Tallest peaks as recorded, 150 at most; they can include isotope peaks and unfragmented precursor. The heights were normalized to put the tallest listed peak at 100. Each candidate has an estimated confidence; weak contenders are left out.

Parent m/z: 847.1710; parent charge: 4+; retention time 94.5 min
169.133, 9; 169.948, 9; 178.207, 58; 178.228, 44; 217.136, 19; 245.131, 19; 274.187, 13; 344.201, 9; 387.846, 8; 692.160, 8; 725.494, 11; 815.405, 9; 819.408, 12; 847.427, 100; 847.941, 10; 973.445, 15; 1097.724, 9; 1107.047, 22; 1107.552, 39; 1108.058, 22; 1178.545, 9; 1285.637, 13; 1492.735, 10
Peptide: IMVMENVNK(gg)PQLWNIFNQVTMHSQDVR
Match probability: 0.60
Not ruled out: none found
Neutral mass: 3384.655 Da
Annotation: 274.187 = y(2) +VR, 973.445 = y(8), 1107.047 = y(18)++, 245.131 = b(2) +IM, 344.201 = b(3) +V, 217.136 = a(2), 1107.552 = y(18)++ isotope, 1108.058 = y(18)++ 2nd isotope

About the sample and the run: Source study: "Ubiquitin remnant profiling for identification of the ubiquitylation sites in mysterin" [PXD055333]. Organism(s): Homo sapiens. Conditions of this sample: strain: HEK293T; material: cells; extract: K-ε-GG ubiquitin remnant peptide enrichment. Enzymatic digestion was performed using trypsin. Data were collected with HCD fragmentation on Orbitrap Fusion Lumos.